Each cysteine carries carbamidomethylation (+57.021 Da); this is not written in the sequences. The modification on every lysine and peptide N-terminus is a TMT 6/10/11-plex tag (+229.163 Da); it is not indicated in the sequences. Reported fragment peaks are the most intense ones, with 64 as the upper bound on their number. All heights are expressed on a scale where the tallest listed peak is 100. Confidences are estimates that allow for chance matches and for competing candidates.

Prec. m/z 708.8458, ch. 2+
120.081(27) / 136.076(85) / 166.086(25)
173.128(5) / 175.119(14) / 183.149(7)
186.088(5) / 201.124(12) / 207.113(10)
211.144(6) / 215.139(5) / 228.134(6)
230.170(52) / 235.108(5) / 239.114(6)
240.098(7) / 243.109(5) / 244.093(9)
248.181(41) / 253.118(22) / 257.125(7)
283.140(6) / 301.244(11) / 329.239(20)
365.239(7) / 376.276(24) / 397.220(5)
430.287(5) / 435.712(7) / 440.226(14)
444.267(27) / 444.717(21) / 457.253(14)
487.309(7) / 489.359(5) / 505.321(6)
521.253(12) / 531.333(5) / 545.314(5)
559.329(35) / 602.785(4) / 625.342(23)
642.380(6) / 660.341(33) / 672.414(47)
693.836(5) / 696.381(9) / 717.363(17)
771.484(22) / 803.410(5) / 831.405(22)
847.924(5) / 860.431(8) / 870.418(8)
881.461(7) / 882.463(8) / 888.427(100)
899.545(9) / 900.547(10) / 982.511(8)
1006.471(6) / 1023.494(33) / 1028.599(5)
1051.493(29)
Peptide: VDTDGNGYISF (99%)
Modifications: only the fixed ones | Calculated mass: 1415.6772 Da | Error: -0.1 ppm | Share of listed intensity explained: 54% | Bond coverage: 10 of 10 | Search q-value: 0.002 | Protein: Plastin-2 (LCP1, P13796) | Location: 21-31 | Observed mass: 1415.677 Da | Order not shown by the fragments: none
Fragment assignments: 166.09: y1 | 253.12: y2 | 329.24: b1 | 444.27: b2 | 545.31: b3 | 660.34: b4 | 717.36: b5 | 831.41: b6 | 888.43: b7 | 1051.49: b8 | 235.11: y2-H2O | 870.42: b7-H2O | 301.24: a1 | 803.41: a6 | 860.43: a7 | 1023.49: a8 | 173.13: internal IS-CO | 201.12: internal IS | 120.08: F immonium | 136.08: Y immonium | 230.17: cleaved tag

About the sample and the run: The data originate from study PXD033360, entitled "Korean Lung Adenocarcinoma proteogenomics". organism=Homo sapiens. Recorded for this sample: material: lung tissue; clinical group: never-smoker lung adenocarcinoma without EGFR or ALK alteration; extract: tryptic peptides, high-pH reversed-phase fraction, global proteome; fraction: 3. Protein digestion was performed with trypsin. Setup: Q Exactive, HCD.